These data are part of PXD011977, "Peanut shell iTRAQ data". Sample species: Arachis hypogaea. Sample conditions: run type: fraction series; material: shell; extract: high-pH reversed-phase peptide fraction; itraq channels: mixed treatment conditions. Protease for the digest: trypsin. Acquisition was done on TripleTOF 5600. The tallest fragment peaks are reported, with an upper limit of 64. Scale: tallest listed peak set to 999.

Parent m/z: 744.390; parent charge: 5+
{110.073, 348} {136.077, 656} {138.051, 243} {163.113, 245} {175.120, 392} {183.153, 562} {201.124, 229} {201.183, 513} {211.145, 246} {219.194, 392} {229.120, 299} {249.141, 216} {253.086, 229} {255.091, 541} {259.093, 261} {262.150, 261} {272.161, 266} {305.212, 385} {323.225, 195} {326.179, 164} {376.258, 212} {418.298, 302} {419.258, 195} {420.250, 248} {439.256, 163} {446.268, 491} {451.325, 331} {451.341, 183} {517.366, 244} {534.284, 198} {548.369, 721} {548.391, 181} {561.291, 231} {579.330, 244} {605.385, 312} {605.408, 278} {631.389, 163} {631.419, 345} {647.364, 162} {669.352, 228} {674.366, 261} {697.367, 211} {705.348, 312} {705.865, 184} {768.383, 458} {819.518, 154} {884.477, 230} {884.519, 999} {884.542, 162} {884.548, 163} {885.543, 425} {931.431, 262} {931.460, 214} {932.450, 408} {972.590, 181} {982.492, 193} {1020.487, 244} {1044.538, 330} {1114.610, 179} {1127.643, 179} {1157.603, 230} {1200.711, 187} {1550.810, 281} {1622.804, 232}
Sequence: [+304.2054]-DNYAYLLHDVNTGTVGVVDPSEAVPIIDALSR
Conf.: 0.90
Lower-ranked matches: none
Modified residues: an iTRAQ 8-plex tag on the N-terminus
Chemical formula: C158[13C]7H261N42[15N]O54
Monoisotopic mass: 3716.9204 Da
Explained intensity: 37%
Bond coverage: 12 of 31
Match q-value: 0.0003
Precursor neutral mass: 3716.914 Da
Order not fixed by the main ion series: D1-N2, Y3-A4, H8-D9, V10-N11, T12-V24, P25-I27, A29-L30
Fragment annotation:
y(1)+ 175.120
y(2)+ 262.150
y(4)+ 446.268
y(5)+ 561.291
y(8)+ 884.519
b(2)+ 534.284
b(4)+ 768.383
b(5)+ 931.460
b(6)+ 1044.538
b(7)+ 1157.603
b(9)++ 705.348
b(11)+ 1622.804
b(14)-H2O++ 932.450
b(15)-NH3++ 982.492
a(3)+ 669.352
int. ALS 272.161
int. PIID 439.256
imm H 110.073
imm Y 136.077
intact tag 305.212